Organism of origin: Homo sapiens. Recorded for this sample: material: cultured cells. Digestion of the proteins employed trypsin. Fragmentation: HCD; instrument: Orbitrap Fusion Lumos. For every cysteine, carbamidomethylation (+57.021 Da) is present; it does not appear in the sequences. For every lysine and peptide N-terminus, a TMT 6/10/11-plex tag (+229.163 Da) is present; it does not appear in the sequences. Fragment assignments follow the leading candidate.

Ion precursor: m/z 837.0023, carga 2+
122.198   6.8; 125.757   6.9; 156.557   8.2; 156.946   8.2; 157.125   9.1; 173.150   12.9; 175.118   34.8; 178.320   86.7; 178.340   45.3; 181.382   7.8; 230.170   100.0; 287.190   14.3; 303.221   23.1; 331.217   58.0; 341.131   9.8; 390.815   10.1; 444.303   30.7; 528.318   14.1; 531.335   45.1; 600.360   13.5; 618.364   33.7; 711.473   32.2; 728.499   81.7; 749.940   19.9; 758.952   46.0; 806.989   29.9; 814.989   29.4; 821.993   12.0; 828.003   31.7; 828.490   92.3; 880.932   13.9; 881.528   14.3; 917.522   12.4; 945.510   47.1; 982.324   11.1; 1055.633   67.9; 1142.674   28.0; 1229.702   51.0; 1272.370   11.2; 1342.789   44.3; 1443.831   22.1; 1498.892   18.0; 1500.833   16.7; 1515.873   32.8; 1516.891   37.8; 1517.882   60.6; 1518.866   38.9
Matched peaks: 175.12: y1, 230.17: intact tag, 303.22: a1, 331.22: b1, 444.30: b2, 528.32: y7++, 531.34: b3, 600.36: b4-H2O, 618.36: b4, 711.47: y4-NH3, 728.50: y4, 749.94: b10++, 828.00: p-H2O++, 828.49: p-NH3++, 881.53: internal-PTEPVK, 945.51: b7, 1055.63: y7, 1142.67: y8, 1229.70: y9, 1342.79: y10, 1498.89: b10
Ranked matches:
* TLSSPTEPVKR: 99%
Modifications: only the fixed ones | Molecular formula: C68[13C]8H131N17[15N]2O22 | Calculated monoisotopic mass: 1671.9925 Da | Error: -1.5 ppm | Residues the ladder does not order: P5-E7, P8-K10